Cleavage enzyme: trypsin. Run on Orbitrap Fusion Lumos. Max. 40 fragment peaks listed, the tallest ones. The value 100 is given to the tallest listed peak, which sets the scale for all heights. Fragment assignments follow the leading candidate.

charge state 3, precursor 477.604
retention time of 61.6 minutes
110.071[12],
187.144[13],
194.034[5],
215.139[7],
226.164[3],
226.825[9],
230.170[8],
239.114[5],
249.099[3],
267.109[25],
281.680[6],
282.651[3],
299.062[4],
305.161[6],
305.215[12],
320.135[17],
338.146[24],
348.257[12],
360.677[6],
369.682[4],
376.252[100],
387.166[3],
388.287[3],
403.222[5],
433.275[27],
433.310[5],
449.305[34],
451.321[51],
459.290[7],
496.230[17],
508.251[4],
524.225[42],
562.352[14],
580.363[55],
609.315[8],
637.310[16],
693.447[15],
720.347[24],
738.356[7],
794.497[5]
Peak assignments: y2 at 580.363; y1 at 451.321; b4 at 524.225; b2 at 267.109; b6-H2O at 720.347; b3 at 338.146; b3-H2O at 320.135; a4 at 496.230; b5 at 637.310; y3 at 693.447; y2-H2O at 562.352; internal IT-CO at 187.144; intact tag at 305.215; immonium H at 110.071; a5 at 609.315; internal IT at 215.139; b6 at 738.356; y2-H2O++ at 281.680; b6-H2O++ at 360.677; a2 at 239.114; y1-H2O at 433.310; y4 at 794.497; b6++ at 369.682; internal EAW at 387.166; b2-H2O at 249.099; y1++ at 226.164
Candidate: HEAWITLEK[+304.2071] (99%)
Chemical formula: C60[13C]7H104N14[15N]2O18
Theoretical neutral mass: 1429.7890 Da
Backbone bonds with an ion: 7 of 8
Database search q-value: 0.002
Measured neutral mass: 1429.790 Da
Order not fixed by the main ion series: H1-E2